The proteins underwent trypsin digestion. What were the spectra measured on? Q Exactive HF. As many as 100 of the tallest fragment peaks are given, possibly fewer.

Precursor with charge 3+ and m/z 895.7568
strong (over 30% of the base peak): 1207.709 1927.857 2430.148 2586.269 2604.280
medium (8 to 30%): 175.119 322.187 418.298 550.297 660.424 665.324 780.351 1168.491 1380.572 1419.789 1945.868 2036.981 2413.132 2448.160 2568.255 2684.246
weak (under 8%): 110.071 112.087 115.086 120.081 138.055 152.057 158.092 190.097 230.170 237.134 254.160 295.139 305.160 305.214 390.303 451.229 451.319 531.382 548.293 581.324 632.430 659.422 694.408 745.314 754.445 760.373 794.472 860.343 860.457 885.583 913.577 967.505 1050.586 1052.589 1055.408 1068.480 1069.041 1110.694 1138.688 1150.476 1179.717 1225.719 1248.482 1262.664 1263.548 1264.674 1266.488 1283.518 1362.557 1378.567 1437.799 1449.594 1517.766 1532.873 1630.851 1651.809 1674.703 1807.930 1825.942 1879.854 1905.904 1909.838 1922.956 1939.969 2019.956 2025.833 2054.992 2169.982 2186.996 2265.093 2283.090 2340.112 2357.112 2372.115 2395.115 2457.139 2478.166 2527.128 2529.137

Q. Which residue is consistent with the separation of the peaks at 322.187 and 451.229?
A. Between the peaks lies a gap of 129.042, matching glutamate (E), for which the residue mass is 129.043.

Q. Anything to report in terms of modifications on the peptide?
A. Yes, this peptide has a TMTpro tag on the N-terminus, phosphorylation on S8 and carbamidomethylation on C12.

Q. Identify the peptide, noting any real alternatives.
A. [+304.2071]-ILEPRPQS[+79.9663]PDLC[+57.0215]DDDVEFR, high, 99%

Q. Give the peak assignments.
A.
imm R-NH3	112.09
imm F	120.08
y1-NH3	158.09
y1	175.12
PR internal	254.16
y2-NH3	305.16
intact tag	305.21
y2	322.19
a1	390.30
b1	418.30
y3	451.23
b2	531.38
y4	550.30
a3	632.43
b3	660.42
y5	665.32
y6	780.35
a5	885.58
b5	913.58
y8	1055.41
b15(2+)	1068.48
a7	1110.69
b7	1138.69
y9-H2O	1150.48
y9	1168.49
b8-H3PO4	1207.71
y10-NH3	1266.49
y10	1283.52
y11-H2O	1362.56
y11	1380.57
b10-H3PO4	1419.79
y12-H3PO4	1449.59
b10	1517.77
b11-H3PO4	1532.87
b11	1630.85
y14-H3PO4	1674.70
b13-H3PO4	1807.93
b13	1905.90
b14-H3PO4	1922.96
y16-H3PO4	1927.86
y16	2025.83
y18-H3PO4	2169.98

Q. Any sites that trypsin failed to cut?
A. Count: 0.

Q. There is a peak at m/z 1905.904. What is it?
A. m/z 1905.904 is b13: the first 13 residues (ILEPRPQSPDLCD), charge 1+.

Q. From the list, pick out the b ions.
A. b1, b2, b3, b5, b7, b10, b11, b13 and b15.

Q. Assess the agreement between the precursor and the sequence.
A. Against the calculated m/z of 895.7565, the error is +0.3 ppm.